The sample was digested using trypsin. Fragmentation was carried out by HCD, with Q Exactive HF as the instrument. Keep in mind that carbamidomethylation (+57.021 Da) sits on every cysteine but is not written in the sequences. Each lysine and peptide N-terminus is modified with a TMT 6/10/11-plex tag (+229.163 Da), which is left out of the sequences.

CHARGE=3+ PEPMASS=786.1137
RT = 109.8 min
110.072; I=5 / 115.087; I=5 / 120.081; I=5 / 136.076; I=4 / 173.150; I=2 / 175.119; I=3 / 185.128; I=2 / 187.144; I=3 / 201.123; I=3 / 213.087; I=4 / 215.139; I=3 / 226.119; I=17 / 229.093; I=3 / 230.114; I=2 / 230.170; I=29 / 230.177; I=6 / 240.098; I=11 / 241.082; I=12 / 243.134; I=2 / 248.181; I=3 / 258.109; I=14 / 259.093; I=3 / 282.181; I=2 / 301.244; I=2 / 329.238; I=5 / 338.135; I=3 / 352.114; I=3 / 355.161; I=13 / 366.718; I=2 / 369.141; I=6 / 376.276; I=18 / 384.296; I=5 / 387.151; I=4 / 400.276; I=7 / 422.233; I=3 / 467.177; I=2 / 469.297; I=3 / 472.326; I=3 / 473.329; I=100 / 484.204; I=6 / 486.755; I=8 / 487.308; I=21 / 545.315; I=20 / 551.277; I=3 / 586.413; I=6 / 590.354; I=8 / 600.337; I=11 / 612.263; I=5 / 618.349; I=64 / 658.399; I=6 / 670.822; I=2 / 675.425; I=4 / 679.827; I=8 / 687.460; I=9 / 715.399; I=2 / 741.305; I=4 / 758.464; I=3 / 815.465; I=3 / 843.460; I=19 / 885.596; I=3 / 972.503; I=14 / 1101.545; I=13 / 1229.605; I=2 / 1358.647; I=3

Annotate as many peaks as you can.
| m/z | ion |
|---|---|
| 376.276 | y1 |
| 473.329 | y2 |
| 586.413 | y3 |
| 687.460 | y4 |
| 885.596 | y6 |
| 329.238 | b1 |
| 400.276 | b2 |
| 487.308 | b3 |
| 618.349 | b4 |
| 715.399 | b5 |
| 843.460 | b6 |
| 972.503 | b7 |
| 1101.545 | b8 |
| 1229.605 | b9 |
| 1358.647 | b10 |
| 469.297 | b3-H2O |
| 600.337 | b4-H2O |
| 301.244 | a1 |
| 590.354 | a4 |
| 815.465 | a6 |
| 187.144 | internal-TI-CO |
| 201.123 | internal-VT |
| 215.139 | internal-TI |
| 226.119 | internal-PQ |
| 230.114 | internal-QE-CO |
| 240.098 | internal-QE-H2O |
| 241.082 | internal-EE-H2O |
| 243.134 | internal-EL |
| 258.109 | internal-QE |
| 259.093 | internal-EE |
| 355.161 | internal-PQE |
| 369.141 | internal-QEE-H2O |
| 387.151 | internal-QEE |
| 484.204 | internal-PQEE |
| 612.263 | internal-PQEEQ |
| 741.305 | internal-PQEEQE |
| 230.170 | whole tag |

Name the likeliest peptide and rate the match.
VASMPQEEQELVVTIPK, probability 0.99

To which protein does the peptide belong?
Bromodomain-containing protein 2 (BRD2, P25440), residues 177 to 193.

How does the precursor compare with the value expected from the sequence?
Calculated m/z 786.1115 implies an error of +2.9 ppm.

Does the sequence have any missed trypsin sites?
Missed cleavages: none.

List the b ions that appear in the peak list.
b1, b2, b3, b4, b5, b6, b7, b8, b9 and b10.